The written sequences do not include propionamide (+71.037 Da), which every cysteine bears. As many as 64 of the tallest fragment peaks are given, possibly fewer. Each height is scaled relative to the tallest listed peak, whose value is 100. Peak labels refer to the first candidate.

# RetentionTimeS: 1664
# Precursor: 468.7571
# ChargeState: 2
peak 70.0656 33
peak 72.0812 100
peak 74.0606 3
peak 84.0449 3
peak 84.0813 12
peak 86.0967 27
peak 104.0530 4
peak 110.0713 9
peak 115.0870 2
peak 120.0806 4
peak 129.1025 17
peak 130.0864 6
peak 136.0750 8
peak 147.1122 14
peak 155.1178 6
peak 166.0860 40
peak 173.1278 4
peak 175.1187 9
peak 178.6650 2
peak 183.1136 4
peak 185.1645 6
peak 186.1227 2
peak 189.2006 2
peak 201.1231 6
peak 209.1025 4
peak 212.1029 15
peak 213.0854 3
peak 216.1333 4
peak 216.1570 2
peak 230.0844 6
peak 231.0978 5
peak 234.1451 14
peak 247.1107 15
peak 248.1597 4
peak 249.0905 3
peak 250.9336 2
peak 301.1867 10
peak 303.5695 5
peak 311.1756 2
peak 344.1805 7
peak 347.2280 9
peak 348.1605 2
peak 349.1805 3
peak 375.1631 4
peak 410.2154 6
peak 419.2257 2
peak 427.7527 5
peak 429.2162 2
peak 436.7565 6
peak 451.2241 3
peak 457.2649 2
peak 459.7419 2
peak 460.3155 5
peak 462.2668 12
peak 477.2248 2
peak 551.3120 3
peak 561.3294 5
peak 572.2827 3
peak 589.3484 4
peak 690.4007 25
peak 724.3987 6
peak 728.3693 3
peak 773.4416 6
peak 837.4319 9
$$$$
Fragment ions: 147.1122 -> y1, 234.1451 -> y2, 347.2280 -> y3, 460.3155 -> y4, 589.3484 -> y5, 690.4007 -> y6, 837.4319 -> y7, 419.2257 -> y7²⁺, 247.1107 -> b2, 348.1605 -> b3, 129.1025 -> y1-H2O, 130.0864 -> y1-NH3, 216.1333 -> y2-H2O, 773.4416 -> y7-CH4SO, 410.2154 -> y7-H2O²⁺, 183.1136 -> b2-CH4SO, 572.2827 -> b5-H2O, 436.7565 -> p-CH4SO²⁺, 173.1278 -> LS-CO internal, 201.1231 -> LS internal, 213.0854 -> TE-H2O internal, 231.0978 -> TE internal, 249.0905 -> M(+15.99)T internal, 344.1805 -> TEI internal, 457.2649 -> TEIL internal, 72.0812 -> V immonium, 74.0606 -> T immonium, 84.0449 -> E-H2O immonium, 84.0813 -> K-NH3 immonium, 86.0967 -> L/I immonium, 104.0530 -> M immonium
First choice: VM(+15.99)TEILSK (0.99)
Calculated monoisotopic mass: 935.4998 Da | Cleavages seen: 7 of 7 | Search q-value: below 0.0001 | Protein: Kynurenine/alpha-aminoadipate aminotransferase, mitochondrial (AADAT, Q5E9N4) | Organism: Bos taurus | Residues whose order the peaks leave open: none

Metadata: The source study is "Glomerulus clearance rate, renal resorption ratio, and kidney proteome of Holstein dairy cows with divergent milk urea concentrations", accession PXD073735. Material from Bos taurus was analysed. Recorded for this sample: strain: German Holstein; material: kidney cortex and medulla; medium: total mixed ration, 15% crude protein. Protein digestion was performed with trypsin. Measured on Q Exactive HF.